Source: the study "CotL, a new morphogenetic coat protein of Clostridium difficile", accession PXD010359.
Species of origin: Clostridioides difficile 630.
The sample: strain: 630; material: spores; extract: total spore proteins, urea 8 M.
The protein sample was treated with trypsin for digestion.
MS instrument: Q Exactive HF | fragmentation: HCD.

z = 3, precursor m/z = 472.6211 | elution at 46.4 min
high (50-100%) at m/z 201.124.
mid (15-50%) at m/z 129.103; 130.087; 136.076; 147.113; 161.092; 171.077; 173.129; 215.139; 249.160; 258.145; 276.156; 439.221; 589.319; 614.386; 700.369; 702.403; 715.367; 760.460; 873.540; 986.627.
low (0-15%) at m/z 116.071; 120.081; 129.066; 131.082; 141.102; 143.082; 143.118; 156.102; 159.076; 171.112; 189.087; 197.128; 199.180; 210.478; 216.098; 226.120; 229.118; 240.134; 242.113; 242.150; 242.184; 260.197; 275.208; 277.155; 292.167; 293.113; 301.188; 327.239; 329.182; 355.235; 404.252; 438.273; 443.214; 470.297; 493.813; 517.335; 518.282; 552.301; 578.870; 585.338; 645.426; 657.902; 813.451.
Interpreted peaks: y1 (147.113); y2 (276.156); y3 (404.252); y4 (517.335); y5 (645.426); y6 (760.460); y7 (873.540); y8 (986.627); y8++ (493.813); y10++ (578.870); y11++ (614.386); y12++ (657.902); b2 (189.087); y1-H2O (129.103); y1-NH3 (130.087); y2-H2O (258.145); b2-H2O (171.077); b3-H2O (242.113); a2 (161.092); int(SAG) (216.098); int(AGI) (242.150); int(SAGI) (329.182); int(AGII) (355.235); int(IIDK) (470.297)
Proposed sequence: TSAGIIIDKLKEK (high, 99%)
Mods: none; Elemental formula: C63H114N16O20; Precursor mass error: +1.4 ppm; Share of listed intensity explained: 43%; Bonds covered: 11 of 12; Source protein: Electron transfer flavoprotein small subunit (etfB3, Q18AQ6); Observed mass: 1414.841 Da